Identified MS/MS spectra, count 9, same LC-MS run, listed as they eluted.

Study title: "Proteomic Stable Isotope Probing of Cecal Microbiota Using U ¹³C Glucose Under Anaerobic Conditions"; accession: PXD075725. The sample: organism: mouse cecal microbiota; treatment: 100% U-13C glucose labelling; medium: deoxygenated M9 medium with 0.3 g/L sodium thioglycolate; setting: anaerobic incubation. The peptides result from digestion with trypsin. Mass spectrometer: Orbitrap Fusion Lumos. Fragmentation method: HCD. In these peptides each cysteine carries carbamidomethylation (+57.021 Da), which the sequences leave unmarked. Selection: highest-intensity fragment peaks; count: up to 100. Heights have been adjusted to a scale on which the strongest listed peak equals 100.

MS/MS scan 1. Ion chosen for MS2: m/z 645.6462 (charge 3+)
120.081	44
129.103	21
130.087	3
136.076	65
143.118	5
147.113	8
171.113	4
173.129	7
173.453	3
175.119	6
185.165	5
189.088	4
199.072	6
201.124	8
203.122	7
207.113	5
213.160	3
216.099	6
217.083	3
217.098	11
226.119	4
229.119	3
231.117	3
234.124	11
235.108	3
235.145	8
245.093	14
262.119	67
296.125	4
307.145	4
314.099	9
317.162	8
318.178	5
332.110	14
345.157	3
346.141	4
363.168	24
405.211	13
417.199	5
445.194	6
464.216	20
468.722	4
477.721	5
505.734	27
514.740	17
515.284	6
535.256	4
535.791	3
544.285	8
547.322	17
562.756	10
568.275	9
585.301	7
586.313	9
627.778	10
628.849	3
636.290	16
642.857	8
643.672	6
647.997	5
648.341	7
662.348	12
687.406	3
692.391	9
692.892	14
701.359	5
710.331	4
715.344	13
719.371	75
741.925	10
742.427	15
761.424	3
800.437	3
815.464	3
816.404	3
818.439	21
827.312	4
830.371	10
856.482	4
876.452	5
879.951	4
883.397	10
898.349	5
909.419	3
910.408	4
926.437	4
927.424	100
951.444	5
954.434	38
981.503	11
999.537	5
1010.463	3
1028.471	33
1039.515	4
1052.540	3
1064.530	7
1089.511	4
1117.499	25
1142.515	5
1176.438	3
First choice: FRGEETYAYVGDGTTLR, probable, 90%
Molecular formula: C85H127N23O29
Backbone bonds with an ion: 7 of 16
Assigned peaks:
120.081,immonium F
136.076,immonium Y
175.119,y1
477.721,b8++
547.322,y5
662.348,y6
701.359,y7-H2O
719.371,y7
818.439,y8
883.397,b7
926.437,a8
954.434,b8
981.503,y9
1052.540,y10
1117.499,b9

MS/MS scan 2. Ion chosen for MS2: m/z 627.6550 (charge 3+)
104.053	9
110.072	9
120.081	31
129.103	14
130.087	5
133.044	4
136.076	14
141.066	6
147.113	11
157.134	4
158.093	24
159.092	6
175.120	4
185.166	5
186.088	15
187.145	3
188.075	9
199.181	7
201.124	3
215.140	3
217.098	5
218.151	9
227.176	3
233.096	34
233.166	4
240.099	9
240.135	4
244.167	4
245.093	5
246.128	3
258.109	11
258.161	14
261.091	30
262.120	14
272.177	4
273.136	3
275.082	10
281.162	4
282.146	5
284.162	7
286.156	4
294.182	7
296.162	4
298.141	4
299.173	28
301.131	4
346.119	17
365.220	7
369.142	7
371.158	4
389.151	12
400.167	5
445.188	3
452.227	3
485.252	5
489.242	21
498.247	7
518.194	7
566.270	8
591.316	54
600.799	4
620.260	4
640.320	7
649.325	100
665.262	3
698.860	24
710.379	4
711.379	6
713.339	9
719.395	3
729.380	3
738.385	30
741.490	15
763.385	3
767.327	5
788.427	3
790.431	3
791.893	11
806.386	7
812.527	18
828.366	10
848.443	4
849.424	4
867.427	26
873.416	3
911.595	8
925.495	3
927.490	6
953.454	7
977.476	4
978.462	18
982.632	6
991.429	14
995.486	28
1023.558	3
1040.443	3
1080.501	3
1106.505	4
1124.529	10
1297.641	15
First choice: NALWVPGTDHAAISTEAK, secure, 99%
Molecular formula: C83H129N23O27
Backbone bonds with an ion: 10 of 17
Assigned peaks:
110.072,immonium H
129.103,y1-H2O
130.087,y1-NH3
147.113,y1
158.093,a2
159.092,immonium W
186.088,b2
201.124,y2-NH3
218.151,y2
281.162,b3-H2O
282.146,b3-NH3
299.173,b3
371.158,int. PGTD
485.252,b4
600.799,y12++
640.320,y13-H2O++
649.325,y13++
698.860,y14++
719.395,y7
790.431,y8
791.893,y15++
848.443,y16++
927.490,y9
1297.641,y13
Looks chimeric with: MEQEFPEAFK, charge 2, m/z 628.29; its peaks: b2 261.091, y2 294.182, y3 365.220, b3 389.151, b4 518.194, y5 591.316, b5 665.262, y6 738.385, y7 867.427, y8 995.486, y9 1124.529

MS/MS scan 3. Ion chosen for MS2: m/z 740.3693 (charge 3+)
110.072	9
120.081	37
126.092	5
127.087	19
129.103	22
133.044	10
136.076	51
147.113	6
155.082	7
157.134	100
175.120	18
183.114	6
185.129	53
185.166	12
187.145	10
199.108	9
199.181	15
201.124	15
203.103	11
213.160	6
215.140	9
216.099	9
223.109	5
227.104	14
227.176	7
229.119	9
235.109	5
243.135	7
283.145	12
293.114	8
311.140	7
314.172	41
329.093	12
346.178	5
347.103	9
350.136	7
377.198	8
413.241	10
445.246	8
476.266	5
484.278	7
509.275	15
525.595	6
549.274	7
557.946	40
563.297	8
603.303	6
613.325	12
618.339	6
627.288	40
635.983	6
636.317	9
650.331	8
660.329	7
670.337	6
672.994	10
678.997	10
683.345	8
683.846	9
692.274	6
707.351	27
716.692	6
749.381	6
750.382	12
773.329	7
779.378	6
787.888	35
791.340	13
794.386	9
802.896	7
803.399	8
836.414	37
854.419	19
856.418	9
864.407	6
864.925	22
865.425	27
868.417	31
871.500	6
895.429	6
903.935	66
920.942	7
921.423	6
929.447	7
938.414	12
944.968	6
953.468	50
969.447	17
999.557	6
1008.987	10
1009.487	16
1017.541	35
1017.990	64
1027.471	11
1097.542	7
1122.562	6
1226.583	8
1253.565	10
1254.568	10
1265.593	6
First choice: ALEVAMQHLEKDFGSGTVMR, secure, 99%
Molecular formula: C95H155N27O30S2
Backbone bonds with an ion: 15 of 19
Assigned peaks:
110.072,immonium H
120.081,immonium F
157.134,a2
175.120,y1
183.114,int. TV-H2O
185.129,b2
201.124,int. TV
215.140,int. LE-CO
229.119,int. EV
243.135,int. LE
314.172,b3
413.241,b4
484.278,b5
549.274,y10++
563.297,y5
635.983,y17+++
636.317,y17+++ iso1
650.331,y6
670.337,y12++
678.997,y18+++
683.345,b12++
683.846,b12++ iso1
707.351,y7
716.692,y19+++
794.386,y14-NH3++
802.896,y14++
803.399,y14++ iso1
836.414,y8-H2O
854.419,y8
868.417,y15++
895.429,y16-NH3++
903.935,y16++
953.468,y17++
969.447,y9
1008.987,y18-H2O++
1009.487,y18-H2O++ iso1
1017.990,y18++
1097.542,y10
1122.562,b10
1226.583,y11
Looks chimeric with: EGCPTFVFYEGPPSANGMPGIHHVMAR, charge 4, m/z 740.34; its peaks: b3 347.103, y3 377.198, y4 476.266, y5 613.325, b6 692.274, y6 750.382, b7 791.340, b8 938.414, y9 1017.541

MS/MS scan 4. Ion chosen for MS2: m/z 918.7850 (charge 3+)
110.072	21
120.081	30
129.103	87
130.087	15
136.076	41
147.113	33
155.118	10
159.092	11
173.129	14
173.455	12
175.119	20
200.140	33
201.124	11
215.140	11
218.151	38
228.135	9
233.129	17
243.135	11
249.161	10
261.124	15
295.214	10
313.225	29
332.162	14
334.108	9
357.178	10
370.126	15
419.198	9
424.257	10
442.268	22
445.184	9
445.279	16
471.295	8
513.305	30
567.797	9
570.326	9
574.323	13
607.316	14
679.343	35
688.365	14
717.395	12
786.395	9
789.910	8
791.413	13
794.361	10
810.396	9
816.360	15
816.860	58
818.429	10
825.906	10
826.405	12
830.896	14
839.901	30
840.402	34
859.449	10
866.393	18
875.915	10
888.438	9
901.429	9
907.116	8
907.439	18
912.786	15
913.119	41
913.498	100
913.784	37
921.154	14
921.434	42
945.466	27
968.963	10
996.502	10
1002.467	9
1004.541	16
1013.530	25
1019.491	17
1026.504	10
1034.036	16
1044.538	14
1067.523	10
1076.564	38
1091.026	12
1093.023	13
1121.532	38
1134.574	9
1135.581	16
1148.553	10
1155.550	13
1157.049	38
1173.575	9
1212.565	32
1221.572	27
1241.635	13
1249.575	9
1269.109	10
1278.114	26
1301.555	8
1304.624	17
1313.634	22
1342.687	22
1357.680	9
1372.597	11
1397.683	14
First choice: KAIEAGFTSVMFDGSHYPIEENIAK, secure, 99%
Molecular formula: C124H188N30O39S
Backbone bonds with an ion: 20 of 24
Assigned peaks:
110.072,immonium H
120.081,immonium F
129.103,y1-H2O
130.087,y1-NH3
136.076,immonium Y
147.113,y1
200.140,b2
201.124,y2-NH3
215.140,int. IE-CO
218.151,y2
228.135,int. NI
233.129,int. YP-CO
243.135,int. IE
261.124,int. YP
295.214,b3-H2O
313.225,b3
357.178,int. ENI
419.198,int. TSVM
424.257,b4-H2O
442.268,b4
445.184,int. GSHY
445.279,y4
513.305,b5
570.326,b6
574.323,y5
607.316,y10++
679.343,y12++
717.395,b7
810.396,y14++
830.896,b16-H2O++
839.901,b16++
840.402,b16++ iso1
875.915,y15++
912.786,parent-H2O+++
913.119,parent-NH3+++
913.498,y8
921.434,b17++
968.963,y17++
1004.541,b10
1019.491,y18++
1026.504,b19++
1076.564,y9
1091.026,b20++
1093.023,y19++
1121.532,y20++
1135.581,b11
1155.550,b21++
1157.049,y21++
1212.565,b22++
1221.572,y22++
1269.109,b23++
1278.114,y23++
1304.624,b24++
1313.634,y24++
1357.680,y12
1397.683,b13

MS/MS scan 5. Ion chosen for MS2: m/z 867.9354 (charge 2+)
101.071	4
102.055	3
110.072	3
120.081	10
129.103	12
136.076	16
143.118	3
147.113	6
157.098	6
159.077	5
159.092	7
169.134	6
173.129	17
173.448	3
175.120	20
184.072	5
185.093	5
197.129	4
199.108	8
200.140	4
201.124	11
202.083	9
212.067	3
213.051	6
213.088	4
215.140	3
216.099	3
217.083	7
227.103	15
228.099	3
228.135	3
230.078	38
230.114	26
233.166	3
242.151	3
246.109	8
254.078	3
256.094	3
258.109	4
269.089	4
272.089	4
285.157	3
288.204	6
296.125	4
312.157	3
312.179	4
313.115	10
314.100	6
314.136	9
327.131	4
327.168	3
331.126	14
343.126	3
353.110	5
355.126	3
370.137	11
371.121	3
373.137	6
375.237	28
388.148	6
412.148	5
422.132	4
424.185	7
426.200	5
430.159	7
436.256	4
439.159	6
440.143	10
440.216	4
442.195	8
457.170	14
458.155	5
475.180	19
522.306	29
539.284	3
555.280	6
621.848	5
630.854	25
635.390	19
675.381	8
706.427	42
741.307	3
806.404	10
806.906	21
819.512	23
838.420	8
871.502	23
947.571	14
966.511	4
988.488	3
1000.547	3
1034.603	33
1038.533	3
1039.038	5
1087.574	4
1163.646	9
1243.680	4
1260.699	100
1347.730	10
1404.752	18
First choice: NDTGSPESQIALFSIR, secure, 99%
Molecular formula: C74H119N21O27
Backbone bonds with an ion: 14 of 15
Assigned peaks:
101.071,immonium Q
102.055,immonium E
120.081,immonium F
157.098,int. SP-CO
159.077,int. TG
173.129,int. SI-CO
175.120,y1
185.093,int. SP
199.108,int. PE-CO
201.124,int. SI
202.083,a2
212.067,b2-H2O
213.051,b2-NH3
216.099,int. SQ
217.083,int. DT
227.103,int. PE
228.099,int. TGS-H2O
230.078,b2
242.151,int. QI
246.109,int. TGS
288.204,y2
296.125,int. SPE-H2O
313.115,b3-H2O
314.100,b3-NH3
314.136,int. SPE
331.126,b3
370.137,b4-H2O
371.121,b4-NH3
375.237,y3
388.148,b4
442.195,int. PESQ
457.170,b5-H2O
458.155,b5-NH3
475.180,b5
522.306,y4
555.280,int. PESQI
621.848,y11-H2O++
630.854,y11++
635.390,y5
706.427,y6
819.512,y7
947.571,y8
1034.603,y9
1163.646,y10
1243.680,y11-NH3
1260.699,y11
1347.730,y12
1404.752,y13

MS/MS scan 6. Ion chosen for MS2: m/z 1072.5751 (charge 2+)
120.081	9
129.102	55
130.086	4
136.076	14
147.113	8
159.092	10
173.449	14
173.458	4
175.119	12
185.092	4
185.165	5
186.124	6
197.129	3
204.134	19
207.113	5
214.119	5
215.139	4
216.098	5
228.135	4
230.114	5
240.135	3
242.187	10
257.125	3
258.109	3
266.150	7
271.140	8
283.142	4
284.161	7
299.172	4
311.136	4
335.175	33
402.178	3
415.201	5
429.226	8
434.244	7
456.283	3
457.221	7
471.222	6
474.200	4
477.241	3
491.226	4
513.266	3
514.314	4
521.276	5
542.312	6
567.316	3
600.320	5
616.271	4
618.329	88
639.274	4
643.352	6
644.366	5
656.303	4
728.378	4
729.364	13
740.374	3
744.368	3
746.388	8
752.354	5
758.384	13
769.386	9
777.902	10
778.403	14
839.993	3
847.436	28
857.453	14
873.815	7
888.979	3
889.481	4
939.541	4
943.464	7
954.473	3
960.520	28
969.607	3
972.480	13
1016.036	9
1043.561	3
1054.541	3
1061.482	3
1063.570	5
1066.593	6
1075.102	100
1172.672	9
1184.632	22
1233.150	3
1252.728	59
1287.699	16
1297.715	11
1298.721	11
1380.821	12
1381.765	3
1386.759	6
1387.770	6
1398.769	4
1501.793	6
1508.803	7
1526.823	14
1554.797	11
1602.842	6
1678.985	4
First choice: IKGGWTDVDVIITQPSVMGK, secure, 99%
Molecular formula: C96H158N24O29S
Backbone bonds with an ion: 16 of 19
Assigned peaks:
129.102,y1-H2O
130.086,y1-NH3
147.113,y1
159.092,immonium W
185.092,int. PS
186.124,y2-H2O
197.129,int. IT-H2O
204.134,y2
215.139,int. IT
230.114,int. TQ
242.187,b2
266.150,int. PSV-H2O
284.161,int. PSV
335.175,y3
402.178,int. GGWT
415.201,int. PSVM
429.226,int. KGGW
434.244,y4
456.283,int. IITQ
514.314,a5
521.276,y5
542.312,b5
600.320,y6-H2O
618.329,y6
643.352,b6
728.378,y7-H2O
729.364,y7-NH3
740.374,b7-H2O
746.388,y7
758.384,b7
847.436,y8
857.453,b8
954.473,b9-H2O
960.520,y9
972.480,b9
1016.036,y19++
1063.570,parent-H2O++
1172.672,y11
1184.632,b11
1287.699,y12
1297.715,b12
1298.721,b12 iso1
1386.759,y13
1387.770,y13 iso1
1398.769,b13
1501.793,y14
1508.803,b14-H2O
1526.823,b14
1602.842,y15

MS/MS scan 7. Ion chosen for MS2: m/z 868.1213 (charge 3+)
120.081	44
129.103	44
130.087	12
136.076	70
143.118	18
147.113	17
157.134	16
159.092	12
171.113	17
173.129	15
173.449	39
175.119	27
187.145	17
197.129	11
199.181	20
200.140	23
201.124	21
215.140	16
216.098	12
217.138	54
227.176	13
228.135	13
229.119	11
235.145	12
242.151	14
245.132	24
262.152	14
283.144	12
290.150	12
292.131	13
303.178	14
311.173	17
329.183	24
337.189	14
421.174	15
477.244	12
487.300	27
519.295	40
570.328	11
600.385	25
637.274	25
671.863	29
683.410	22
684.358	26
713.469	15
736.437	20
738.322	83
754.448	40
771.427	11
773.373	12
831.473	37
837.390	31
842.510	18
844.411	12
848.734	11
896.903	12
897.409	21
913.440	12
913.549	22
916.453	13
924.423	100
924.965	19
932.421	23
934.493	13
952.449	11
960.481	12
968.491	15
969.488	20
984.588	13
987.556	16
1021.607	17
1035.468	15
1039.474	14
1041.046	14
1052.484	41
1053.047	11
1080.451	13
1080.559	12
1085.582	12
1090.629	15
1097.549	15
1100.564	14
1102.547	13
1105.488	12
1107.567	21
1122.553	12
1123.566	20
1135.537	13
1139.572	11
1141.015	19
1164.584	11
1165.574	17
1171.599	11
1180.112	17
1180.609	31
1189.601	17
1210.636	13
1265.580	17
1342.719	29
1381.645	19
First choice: AVGTIQLAPGISITDLQSVTCNTSR, secure, 99%
Molecular formula: C109H188N32O39S
Backbone bonds with an ion: 17 of 24
Assigned peaks:
143.118,a2
171.113,b2
175.119,y1
200.140,a3
228.135,b3
262.152,y2
311.173,b4-H2O
329.183,b4
477.244,y4
570.328,b6
637.274,y5
683.410,b7
736.437,b8-H2O
738.322,y6
754.448,b8
837.390,y7
916.453,y17-NH3++
924.423,y8
924.965,y17++
960.481,y18++
1021.607,b11
1052.484,y9
1090.629,b12-H2O
1165.574,y10
1381.645,y12

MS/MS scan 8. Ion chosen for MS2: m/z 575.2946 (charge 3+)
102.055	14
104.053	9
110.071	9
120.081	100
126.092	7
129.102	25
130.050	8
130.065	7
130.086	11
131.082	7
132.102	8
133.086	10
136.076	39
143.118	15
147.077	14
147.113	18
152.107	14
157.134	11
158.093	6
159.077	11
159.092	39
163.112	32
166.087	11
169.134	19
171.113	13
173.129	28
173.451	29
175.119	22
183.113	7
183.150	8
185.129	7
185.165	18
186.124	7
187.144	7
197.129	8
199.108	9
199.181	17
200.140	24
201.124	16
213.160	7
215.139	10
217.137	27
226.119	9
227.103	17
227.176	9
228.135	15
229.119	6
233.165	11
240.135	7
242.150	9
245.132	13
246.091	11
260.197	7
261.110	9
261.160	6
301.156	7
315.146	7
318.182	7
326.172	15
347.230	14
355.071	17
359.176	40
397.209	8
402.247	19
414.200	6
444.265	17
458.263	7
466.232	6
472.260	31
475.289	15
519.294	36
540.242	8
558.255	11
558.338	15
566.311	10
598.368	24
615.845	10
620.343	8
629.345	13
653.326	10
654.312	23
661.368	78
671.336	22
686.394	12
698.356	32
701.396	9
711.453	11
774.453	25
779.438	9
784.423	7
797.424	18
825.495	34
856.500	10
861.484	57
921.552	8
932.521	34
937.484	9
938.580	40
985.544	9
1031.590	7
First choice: NADSPLFAEFIPQFK, probable, 90%
Molecular formula: C82H118N18O23
Backbone bonds with an ion: 4 of 14
Assigned peaks:
102.055,immonium E
120.081,immonium F
129.102,y1-H2O
130.086,y1-NH3
147.113,y1
158.093,a2
519.294,y4
620.343,y10++
779.438,y6

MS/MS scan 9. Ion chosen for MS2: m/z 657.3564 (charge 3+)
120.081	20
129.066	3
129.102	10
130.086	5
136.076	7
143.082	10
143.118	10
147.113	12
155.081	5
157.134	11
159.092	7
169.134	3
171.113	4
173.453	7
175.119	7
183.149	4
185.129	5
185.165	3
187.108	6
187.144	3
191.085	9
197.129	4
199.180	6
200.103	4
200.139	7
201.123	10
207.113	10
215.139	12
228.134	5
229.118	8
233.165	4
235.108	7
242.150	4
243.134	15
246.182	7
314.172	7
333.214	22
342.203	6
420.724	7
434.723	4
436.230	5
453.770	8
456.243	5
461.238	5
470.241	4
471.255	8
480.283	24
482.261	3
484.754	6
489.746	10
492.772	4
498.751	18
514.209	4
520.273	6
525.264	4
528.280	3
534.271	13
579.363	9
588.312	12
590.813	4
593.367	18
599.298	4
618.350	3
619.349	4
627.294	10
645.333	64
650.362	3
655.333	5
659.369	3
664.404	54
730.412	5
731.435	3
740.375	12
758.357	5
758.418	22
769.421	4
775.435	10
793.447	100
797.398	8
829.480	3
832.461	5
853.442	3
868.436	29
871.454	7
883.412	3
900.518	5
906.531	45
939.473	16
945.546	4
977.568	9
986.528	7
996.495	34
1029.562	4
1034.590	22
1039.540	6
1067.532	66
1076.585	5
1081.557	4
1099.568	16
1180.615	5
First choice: QQGITTELLDILGGQVER, probable, 90%
Molecular formula: C84H144N24O30
Backbone bonds with an ion: 8 of 17
Assigned peaks:
175.119,y1
528.280,b5
588.312,y5
645.333,y6
758.418,y7
853.442,b8-H2O
871.454,b8
986.528,y9
1081.557,b10-H2O
1099.568,b10